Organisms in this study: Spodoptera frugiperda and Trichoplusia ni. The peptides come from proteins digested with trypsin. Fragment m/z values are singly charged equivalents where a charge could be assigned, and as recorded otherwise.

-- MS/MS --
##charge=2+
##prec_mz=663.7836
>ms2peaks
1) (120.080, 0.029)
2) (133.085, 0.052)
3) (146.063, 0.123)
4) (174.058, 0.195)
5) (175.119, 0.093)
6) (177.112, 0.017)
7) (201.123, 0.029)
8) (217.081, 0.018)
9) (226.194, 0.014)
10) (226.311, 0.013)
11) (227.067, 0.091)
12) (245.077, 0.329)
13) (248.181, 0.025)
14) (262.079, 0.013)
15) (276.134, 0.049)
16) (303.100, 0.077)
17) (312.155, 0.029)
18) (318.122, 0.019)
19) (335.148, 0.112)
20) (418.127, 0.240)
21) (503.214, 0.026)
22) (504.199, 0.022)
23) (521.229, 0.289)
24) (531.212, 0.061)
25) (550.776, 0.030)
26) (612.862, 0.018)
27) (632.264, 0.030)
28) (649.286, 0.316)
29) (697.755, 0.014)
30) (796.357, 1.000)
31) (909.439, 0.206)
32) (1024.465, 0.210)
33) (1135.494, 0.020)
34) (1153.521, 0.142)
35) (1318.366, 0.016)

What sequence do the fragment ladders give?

A precursor at m/z 663.7836 with charge 2+ means a neutral mass of 1325.553 Da.

With water plus a proton (19.018) as the starting point, the y ladder from the C-terminus reads:
y1 175.119: +156.101 = R
y2 335.148: +160.029 = C(+57.02)
y3 521.229: +186.081 = W
y4 649.286: +128.057 = Q
y5 796.357: +147.071 = F
y6 909.439: +113.082 = L/I
y7 1024.465: +115.026 = D
Step from the final y ion to the whole peptide (MH+): 302.09 = a gap of unknown composition

b series (read from the N-terminus; start 1.007, a proton):
b1 174.058: +173.051 = M with the terminal +42.01
b2 303.100: +129.042 = E
b3 418.127: +115.027 = D
b4 531.212: +113.085 = L/I

The matched peptide reads (+42.01)-MEDIFQWC(+57.02)R and has a calculated mass of 1325.553 Da. Telling L from I takes more than these masses.

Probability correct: 0.99
Fragment ions:
120.080 → imm F
146.063 → a_1
174.058 → b_1
175.119 → y_1
217.081 → internal ED-28
227.067 → internal ED-18
245.077 → internal ED
276.134 → internal FQ
303.100 → b_2
318.122 → y_2-17
335.148 → y_2
418.127 → b_3
503.214 → y_3-18
504.199 → y_3-17
521.229 → y_3
531.212 → b_4
632.264 → y_4-17
649.286 → y_4
796.357 → y_5
909.439 → y_6
1024.465 → y_7
1135.494 → y_8-18